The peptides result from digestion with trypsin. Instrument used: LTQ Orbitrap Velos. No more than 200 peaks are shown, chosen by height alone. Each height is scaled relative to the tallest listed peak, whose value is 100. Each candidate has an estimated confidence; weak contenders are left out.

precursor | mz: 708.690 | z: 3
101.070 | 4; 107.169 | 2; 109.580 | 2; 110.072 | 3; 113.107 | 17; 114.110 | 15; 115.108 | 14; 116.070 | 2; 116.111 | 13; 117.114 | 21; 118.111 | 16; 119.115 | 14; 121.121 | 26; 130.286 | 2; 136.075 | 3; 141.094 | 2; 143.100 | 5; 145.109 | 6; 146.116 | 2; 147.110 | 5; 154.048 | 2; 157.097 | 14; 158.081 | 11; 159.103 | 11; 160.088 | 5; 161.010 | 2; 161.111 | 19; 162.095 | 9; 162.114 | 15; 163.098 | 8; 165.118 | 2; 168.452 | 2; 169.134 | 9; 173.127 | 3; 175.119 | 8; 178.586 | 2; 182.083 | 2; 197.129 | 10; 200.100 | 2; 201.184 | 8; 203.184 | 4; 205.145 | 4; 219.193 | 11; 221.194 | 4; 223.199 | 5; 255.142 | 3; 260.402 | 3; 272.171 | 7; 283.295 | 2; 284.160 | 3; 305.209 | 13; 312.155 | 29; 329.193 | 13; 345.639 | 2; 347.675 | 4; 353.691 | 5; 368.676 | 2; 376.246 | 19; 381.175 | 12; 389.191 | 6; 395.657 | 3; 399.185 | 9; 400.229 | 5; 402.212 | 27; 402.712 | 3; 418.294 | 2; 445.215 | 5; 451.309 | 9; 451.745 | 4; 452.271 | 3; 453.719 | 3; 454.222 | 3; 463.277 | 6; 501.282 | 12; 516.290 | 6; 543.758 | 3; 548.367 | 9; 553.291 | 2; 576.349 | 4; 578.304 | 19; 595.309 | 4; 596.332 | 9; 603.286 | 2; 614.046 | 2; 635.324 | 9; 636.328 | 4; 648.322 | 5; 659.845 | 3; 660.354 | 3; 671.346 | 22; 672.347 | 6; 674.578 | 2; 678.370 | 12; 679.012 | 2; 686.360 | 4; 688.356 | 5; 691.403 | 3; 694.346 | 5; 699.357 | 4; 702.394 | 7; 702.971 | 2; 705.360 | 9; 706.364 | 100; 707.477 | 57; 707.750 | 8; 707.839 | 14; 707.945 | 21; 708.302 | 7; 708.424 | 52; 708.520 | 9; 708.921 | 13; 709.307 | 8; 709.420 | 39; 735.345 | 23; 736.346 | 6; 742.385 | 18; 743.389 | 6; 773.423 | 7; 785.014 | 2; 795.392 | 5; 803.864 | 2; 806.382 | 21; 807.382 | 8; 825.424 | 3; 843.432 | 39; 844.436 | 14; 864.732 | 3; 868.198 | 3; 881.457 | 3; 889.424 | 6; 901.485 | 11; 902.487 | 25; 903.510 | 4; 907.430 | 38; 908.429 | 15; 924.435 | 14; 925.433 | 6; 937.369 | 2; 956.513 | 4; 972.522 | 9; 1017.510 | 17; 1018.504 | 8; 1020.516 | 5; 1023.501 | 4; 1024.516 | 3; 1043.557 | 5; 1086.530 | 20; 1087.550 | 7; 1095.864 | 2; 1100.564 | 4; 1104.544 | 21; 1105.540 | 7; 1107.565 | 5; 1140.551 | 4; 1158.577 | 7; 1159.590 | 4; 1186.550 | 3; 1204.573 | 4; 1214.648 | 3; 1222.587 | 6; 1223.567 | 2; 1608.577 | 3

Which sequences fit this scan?
[iTRAQ8plex]-ASN[Deamidated]GAPVDSLTASM[Oxidation]TAGPR (prob. 99%)

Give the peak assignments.
  113.107 reporter
  114.110 reporter
  115.108 reporter
  116.111 reporter
  117.114 reporter
  118.111 reporter
  119.115 reporter
  121.121 reporter
  169.134 internal-PV-CO
  175.119 y1
  197.129 internal-PV
  255.142 y2-NH3
  272.171 y2
  312.155 internal-PVD
  329.193 y3
  376.246 b1
  399.185 internal-PVDS
  400.229 y4
  445.215 y9-H2O 2+
  463.277 b2
  501.282 y5
  578.304 b3
  603.286 y12-NH3 2+
  635.324 b4
  636.328 b4 isotope
  648.322 y6
  671.346 y7-CH4SO
  672.347 y7-CH4SO isotope
  678.370 a5
  688.356 b5-H2O
  706.364 b5
  735.345 y7
  736.346 y7 isotope
  742.385 y8-CH4SO
  743.389 y8-CH4SO isotope
  806.382 y8
  807.382 y8 isotope
  843.432 y9-CH4SO
  844.436 y9-CH4SO isotope
  889.424 y9-H2O
  902.487 b7
  907.430 y9
  908.429 y9 isotope
  956.513 y10-CH4SO
  1017.510 b8
  1020.516 y10
  1086.530 b9-H2O
  1104.544 b9
  1105.540 b9 isotope
  1107.565 y11
  1158.577 y12-CH4SO
  1159.590 y12-CH4SO isotope
  1204.573 y12-H2O
  1222.587 y12

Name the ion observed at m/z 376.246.
m/z: 376.246 | Ion: b1 | Description: the first residue (A), charge 1+

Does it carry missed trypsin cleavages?
None.

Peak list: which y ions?
y1, y2, y3, y4, y5, y6, y7, y8, y9, y10, y11 and y12.

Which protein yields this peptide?
Catalase (PTTT1_LOCUS50403, A0A8J9X883), residues 34 to 52.